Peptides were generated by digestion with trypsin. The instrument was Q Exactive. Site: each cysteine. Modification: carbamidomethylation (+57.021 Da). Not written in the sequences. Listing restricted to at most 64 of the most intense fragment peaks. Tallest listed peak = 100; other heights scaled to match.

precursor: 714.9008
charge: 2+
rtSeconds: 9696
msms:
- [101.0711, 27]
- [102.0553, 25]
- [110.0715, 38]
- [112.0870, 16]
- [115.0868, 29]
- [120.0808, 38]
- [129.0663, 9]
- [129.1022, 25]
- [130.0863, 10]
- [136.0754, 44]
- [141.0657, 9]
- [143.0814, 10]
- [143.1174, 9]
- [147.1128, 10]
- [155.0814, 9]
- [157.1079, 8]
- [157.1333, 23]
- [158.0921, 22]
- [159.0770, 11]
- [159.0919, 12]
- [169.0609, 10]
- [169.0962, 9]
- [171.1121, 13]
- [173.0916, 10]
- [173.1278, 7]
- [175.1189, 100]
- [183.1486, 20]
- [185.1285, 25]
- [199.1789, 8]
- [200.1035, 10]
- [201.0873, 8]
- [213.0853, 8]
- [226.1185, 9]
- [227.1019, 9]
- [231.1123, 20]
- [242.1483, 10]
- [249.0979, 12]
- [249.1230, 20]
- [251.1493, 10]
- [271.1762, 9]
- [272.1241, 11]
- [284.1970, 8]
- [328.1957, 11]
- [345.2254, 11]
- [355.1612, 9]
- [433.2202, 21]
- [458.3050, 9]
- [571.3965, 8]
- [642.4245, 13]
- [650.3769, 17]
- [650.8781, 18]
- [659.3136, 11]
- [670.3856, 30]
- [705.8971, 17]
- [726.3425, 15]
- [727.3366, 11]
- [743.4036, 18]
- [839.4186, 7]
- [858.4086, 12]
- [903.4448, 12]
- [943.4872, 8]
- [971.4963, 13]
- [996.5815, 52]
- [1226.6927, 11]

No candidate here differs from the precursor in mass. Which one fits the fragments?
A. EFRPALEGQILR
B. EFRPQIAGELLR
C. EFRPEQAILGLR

Candidate C: EFRPEQAILGLR.

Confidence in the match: 99%
Labelled peaks: 175.1189 is y1, 345.2254 is y3, 458.3050 is y4, 571.3965 is y5, 642.4245 is y6, 996.5815 is y9, 650.3769 is y11²⁺, 433.2202 is b3, 659.3136 is b5, 858.4086 is b7, 971.4963 is b8, 157.1079 is y1-H2O, 158.0921 is y1-NH3, 271.1762 is y2-NH3, 328.1957 is y3-NH3, 102.0553 is a1, 249.1230 is a2, 705.8971 is parent-H2O²⁺, 284.1970 is int ILG, 355.1612 is int PEQ, 101.0711 is imm Q, 112.0870 is imm R-NH3, 120.0808 is imm F, 650.8781 is y11²⁺+i